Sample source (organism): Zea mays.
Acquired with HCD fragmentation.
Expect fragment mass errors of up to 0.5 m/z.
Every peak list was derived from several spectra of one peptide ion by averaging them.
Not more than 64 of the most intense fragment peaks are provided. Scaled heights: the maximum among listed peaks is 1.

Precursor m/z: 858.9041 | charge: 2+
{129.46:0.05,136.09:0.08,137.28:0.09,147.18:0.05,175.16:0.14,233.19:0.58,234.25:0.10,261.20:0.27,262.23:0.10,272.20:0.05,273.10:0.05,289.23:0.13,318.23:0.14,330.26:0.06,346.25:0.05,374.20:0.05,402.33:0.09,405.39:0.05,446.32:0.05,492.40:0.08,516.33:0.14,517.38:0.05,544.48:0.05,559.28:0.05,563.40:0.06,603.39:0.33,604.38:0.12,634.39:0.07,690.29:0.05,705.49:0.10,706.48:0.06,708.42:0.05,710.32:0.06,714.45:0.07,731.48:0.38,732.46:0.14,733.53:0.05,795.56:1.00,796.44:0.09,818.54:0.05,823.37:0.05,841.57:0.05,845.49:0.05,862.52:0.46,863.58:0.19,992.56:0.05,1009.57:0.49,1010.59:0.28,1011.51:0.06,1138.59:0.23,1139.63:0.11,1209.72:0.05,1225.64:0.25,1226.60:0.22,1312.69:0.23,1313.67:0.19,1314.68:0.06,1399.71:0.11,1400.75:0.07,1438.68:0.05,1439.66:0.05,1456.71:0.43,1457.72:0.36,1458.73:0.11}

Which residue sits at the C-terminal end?
That is arginine (R).

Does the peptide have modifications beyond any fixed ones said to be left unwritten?
No, none to report.

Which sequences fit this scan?
FLGSSSEFMQSNINR 99%

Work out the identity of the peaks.
175.16,y1
289.23,y2
402.33,y3
516.33,y4
603.39,y5
731.48,y6
862.52,y7
1009.57,y8
1138.59,y9
1225.64,y10
1312.69,y11
1399.71,y12
1456.71,y13
261.20,b2
318.23,b3
405.39,b4
492.40,b5
708.42,b7
272.20,y2-17
714.45,y6-17
845.49,y7-17
992.56,y8-17
1438.68,y13-18
1439.66,y13-17
690.29,b7-18
233.19,a2
517.38,y4 13C
604.38,y5 13C
732.46,y6 13C
863.58,y7 13C
1010.59,y8 13C
1139.63,y9 13C
1226.60,y10 13C
1313.67,y11 13C
1457.72,y13 13C

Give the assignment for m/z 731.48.
m/z 731.48 is due to y6, that is, the last 6 residues (QSNINR), charge 1+.

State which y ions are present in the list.
y1, y2, y3, y4, y5, y6, y7, y8, y9, y10, y11, y12 and y13.

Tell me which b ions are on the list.
b2, b3, b4, b5 and b7.